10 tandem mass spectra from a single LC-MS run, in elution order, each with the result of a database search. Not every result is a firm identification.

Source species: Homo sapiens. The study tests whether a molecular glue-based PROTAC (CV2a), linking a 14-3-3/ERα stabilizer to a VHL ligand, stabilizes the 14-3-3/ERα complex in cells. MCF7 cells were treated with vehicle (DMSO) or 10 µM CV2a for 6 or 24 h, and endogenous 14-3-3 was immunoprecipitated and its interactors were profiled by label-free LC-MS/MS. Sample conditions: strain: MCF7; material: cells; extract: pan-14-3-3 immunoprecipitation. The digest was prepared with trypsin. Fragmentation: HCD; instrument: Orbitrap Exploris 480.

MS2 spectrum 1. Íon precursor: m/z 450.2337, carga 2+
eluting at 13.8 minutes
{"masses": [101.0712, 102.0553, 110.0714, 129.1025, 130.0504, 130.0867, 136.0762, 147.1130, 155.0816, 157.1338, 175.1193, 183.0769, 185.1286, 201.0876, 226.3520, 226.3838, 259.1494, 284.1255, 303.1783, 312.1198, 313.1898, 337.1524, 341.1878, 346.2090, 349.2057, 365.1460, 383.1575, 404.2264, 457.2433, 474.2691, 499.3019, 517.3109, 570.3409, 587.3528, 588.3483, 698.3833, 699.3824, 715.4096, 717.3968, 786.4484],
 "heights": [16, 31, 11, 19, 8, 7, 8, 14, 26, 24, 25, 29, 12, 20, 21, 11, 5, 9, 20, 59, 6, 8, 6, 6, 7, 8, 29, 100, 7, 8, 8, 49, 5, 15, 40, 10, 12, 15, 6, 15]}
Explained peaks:
m/z 175.1193: y1+
m/z 303.1783: y2+
m/z 404.2264: y3+
m/z 517.3109: y4+
m/z 588.3483: y5+
m/z 699.3824: y6+
m/z 201.0876: b2+
m/z 312.1198: b3+
m/z 383.1575: b4+
m/z 499.3019: y4-H2O+
m/z 570.3409: y5-H2O+
m/z 341.1878: y6-H2O++
m/z 183.0769: b2-H2O+
m/z 365.1460: b4-H2O+
m/z 102.0553: a1+
m/z 284.1255: a3+
m/z 157.1338: internal-AL-CO
m/z 185.1286: internal-AL
m/z 101.0712: Imm-Q
Candidates: {"EAE[Dehydrated]ALTQR": "80%", "E[Dehydrated]AEALTQR": "5%"}
Localization is not certain.

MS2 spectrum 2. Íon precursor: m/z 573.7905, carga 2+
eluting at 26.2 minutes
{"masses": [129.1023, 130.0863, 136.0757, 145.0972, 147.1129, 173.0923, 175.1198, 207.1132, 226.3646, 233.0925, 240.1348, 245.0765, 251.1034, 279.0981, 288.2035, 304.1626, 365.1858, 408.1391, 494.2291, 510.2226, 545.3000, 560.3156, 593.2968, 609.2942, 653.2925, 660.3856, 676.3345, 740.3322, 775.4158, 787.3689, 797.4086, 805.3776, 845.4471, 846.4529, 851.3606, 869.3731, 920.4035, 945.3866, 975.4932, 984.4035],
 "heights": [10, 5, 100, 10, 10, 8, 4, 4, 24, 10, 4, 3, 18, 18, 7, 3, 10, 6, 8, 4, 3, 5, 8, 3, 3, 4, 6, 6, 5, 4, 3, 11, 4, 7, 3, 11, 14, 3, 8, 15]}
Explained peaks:
m/z 175.1198: y1+
m/z 560.3156: y5+
m/z 845.4471: y8+
m/z 173.0923: b2+
m/z 145.0972: a2+
Candidates: {"TAEADVASLNR": "65%"}

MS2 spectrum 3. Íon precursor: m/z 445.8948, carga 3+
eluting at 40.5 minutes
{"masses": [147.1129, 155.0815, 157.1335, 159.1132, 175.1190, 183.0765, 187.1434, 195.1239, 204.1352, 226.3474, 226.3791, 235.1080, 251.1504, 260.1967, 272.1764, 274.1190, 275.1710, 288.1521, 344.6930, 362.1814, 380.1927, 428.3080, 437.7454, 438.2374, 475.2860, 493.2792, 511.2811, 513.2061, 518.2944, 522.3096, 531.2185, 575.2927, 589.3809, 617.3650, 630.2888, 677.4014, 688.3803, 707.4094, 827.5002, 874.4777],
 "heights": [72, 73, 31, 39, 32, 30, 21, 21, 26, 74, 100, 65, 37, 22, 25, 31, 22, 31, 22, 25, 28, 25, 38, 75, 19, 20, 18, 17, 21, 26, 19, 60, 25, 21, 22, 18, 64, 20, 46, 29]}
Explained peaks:
m/z 147.1129: y1+
m/z 204.1352: y2+
m/z 275.1710: y3+
m/z 438.2374: y4+
m/z 575.2927: y5+
m/z 288.1521: y5++
m/z 688.3803: y6+
m/z 344.6930: y6++
m/z 874.4777: y8+
m/z 437.7454: y8++
m/z 511.2811: y9++
m/z 183.0765: b2-NH3+
m/z 531.2185: b5-H2O+
m/z 630.2888: b6-H2O+
Candidates: {"QADFSVLHYAGK": "99%"}
Modifications: none
Chemical formula: C61H90N16O18
Theoretical neutral mass: 1334.6619 Da

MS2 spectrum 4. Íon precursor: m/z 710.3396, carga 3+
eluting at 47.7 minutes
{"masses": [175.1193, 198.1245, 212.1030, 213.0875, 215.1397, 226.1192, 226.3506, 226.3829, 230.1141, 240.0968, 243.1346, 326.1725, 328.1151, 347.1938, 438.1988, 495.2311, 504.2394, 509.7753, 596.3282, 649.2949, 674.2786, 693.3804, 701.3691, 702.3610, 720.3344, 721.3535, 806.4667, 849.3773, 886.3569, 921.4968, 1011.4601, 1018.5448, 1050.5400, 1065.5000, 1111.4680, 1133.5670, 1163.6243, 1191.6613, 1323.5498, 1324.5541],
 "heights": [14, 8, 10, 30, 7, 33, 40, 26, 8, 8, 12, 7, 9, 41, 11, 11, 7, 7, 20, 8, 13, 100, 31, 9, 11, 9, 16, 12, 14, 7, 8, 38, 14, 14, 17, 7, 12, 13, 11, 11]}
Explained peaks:
m/z 175.1193: y1+
m/z 596.3282: y6+
m/z 693.3804: y7+
m/z 347.1938: y7++
m/z 806.4667: y8+
m/z 921.4968: y9+
m/z 1018.5448: y10+
m/z 509.7753: y10++
m/z 1133.5670: y11+
m/z 226.1192: b2+
m/z 438.1988: b4+
m/z 649.2949: b6+
m/z 720.3344: b7+
m/z 849.3773: b8+
m/z 1111.4680: b10+
m/z 1323.5498: b12+
m/z 198.1245: a2+
m/z 212.1030: internal-PN
m/z 213.0875: internal-PD
m/z 326.1725: internal-PDL
m/z 328.1151: internal-DPD
m/z 674.2786: internal-PNAEFD
m/z 1324.5541: b12+ isotope
Candidates: {"PQPDPNAEFDPDLPGGGLHR": "99%"}
Modifications: none
Chemical formula: C93H137N27O31
Theoretical neutral mass: 2127.9974 Da

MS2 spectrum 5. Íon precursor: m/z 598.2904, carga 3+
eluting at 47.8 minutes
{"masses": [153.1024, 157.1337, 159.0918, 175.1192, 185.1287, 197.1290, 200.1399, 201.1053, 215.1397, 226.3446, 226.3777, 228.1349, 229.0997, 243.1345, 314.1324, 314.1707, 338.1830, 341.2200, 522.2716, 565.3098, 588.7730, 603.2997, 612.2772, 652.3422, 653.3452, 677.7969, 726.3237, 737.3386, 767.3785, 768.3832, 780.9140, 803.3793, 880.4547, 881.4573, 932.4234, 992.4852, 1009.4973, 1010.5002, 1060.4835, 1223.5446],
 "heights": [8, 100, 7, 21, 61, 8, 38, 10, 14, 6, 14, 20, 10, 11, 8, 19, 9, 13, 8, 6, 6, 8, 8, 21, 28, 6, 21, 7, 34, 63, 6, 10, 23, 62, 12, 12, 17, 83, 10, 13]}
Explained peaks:
m/z 175.1192: y1+
m/z 603.2997: y5+
m/z 803.3793: y7+
m/z 932.4234: y8+
m/z 1060.4835: y9+
m/z 1223.5446: y10+
m/z 612.2772: y10++
m/z 677.7969: y11++
m/z 726.3237: y12++
m/z 228.1349: b2+
m/z 341.2200: b3+
m/z 200.1399: a2+
Candidates: {"NLLPMYQEAEHGSFR picked at isotope +1": "99%"}
Modifications: none
Chemical formula: C79H118N22O24S
Theoretical neutral mass: 1790.8410 Da

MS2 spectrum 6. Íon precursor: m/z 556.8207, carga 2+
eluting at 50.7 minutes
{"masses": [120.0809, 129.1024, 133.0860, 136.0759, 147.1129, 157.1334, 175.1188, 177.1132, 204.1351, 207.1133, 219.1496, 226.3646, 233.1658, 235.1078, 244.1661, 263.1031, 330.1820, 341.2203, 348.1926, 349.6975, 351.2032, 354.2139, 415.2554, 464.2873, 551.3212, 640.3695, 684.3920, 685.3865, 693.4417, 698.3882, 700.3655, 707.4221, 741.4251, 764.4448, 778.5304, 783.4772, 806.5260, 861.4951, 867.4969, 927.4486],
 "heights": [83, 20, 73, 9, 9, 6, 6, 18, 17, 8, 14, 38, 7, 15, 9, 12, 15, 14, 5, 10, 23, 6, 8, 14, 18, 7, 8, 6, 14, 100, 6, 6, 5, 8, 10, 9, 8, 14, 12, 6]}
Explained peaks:
m/z 147.1129: y1+
m/z 204.1351: y2+
m/z 351.2032: y3+
m/z 464.2873: y4+
m/z 551.3212: y5+
m/z 698.3882: y6+
m/z 349.6975: y6++
m/z 129.1024: y1-H2O+
m/z 207.1133: internal-FS-CO
m/z 235.1078: internal-FS
m/z 330.1820: internal-FSL-H2O
m/z 348.1926: internal-FSL
m/z 120.0809: Imm-F
Candidates: {"EKRFSLFGK picked at isotope +1": "99%"}
Modifications: none
Chemical formula: C52H82N14O13
Theoretical neutral mass: 1110.6186 Da

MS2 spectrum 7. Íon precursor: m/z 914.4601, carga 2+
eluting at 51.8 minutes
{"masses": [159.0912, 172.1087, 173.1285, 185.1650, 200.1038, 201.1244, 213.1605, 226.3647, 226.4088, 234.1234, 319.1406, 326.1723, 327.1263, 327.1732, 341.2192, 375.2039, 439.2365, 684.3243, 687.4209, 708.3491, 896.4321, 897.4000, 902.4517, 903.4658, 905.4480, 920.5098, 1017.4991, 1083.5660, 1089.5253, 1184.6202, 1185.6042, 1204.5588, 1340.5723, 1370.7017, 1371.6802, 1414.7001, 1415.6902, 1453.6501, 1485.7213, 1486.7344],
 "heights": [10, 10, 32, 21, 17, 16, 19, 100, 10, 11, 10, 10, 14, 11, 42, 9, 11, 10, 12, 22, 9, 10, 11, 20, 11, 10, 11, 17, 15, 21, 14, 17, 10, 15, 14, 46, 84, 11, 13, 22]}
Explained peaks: no ion series assigned
Candidates: no reliable match

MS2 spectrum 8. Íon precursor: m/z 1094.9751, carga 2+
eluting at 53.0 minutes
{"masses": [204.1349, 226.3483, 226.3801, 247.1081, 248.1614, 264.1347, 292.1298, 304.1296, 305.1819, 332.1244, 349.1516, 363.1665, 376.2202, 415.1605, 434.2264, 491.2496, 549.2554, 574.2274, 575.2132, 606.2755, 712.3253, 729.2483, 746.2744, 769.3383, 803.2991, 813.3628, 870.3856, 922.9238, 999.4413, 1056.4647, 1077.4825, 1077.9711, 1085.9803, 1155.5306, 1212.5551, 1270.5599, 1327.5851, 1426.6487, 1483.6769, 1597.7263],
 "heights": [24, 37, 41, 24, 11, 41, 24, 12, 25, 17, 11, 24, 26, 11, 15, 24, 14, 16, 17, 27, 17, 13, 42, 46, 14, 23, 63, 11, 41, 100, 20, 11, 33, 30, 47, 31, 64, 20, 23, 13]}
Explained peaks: no ion series assigned
Candidates: no reliable match

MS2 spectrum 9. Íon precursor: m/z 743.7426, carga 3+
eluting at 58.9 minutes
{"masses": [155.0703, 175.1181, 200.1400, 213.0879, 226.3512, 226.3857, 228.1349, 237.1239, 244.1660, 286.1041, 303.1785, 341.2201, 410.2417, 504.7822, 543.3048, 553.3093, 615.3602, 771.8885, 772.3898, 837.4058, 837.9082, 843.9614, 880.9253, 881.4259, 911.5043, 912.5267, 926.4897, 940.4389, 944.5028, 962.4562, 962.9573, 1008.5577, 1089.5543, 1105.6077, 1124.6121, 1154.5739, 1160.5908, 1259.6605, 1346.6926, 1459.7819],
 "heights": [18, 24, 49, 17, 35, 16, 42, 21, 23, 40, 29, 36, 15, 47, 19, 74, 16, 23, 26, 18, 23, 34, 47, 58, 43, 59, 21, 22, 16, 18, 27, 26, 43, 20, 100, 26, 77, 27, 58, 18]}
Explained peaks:
m/z 244.1660: y2+
m/z 911.5043: y9+
m/z 1008.5577: y10+
m/z 504.7822: y10++
m/z 1105.6077: y11+
m/z 553.3093: y11++
m/z 912.5267: b8+
m/z 1124.6121: b10+
Candidates: {"RPVFILGEPDPPPAATPVMPK": "90%"}
Modifications: none
Chemical formula: C104H165N25O27S
Theoretical neutral mass: 2228.2027 Da

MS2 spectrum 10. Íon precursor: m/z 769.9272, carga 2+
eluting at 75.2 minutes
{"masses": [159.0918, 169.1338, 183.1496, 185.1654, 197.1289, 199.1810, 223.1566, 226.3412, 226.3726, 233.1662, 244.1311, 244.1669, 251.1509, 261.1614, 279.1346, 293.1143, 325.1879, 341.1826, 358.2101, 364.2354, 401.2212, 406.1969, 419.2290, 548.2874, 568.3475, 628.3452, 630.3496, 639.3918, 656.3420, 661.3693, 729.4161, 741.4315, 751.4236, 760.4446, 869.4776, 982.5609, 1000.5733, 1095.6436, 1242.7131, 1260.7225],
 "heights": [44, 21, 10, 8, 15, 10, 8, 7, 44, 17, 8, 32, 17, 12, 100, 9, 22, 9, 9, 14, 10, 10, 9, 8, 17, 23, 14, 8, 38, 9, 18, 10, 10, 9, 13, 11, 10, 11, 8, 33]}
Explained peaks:
m/z 279.1346: y2+
m/z 261.1614: b2+
m/z 419.2290: b4+
m/z 1260.7225: b12+
m/z 401.2212: b4-H2O+
m/z 1242.7131: b12-H2O+
m/z 233.1662: a2+
Candidates: {"FLSAIVSSVDKIPY": "55%"}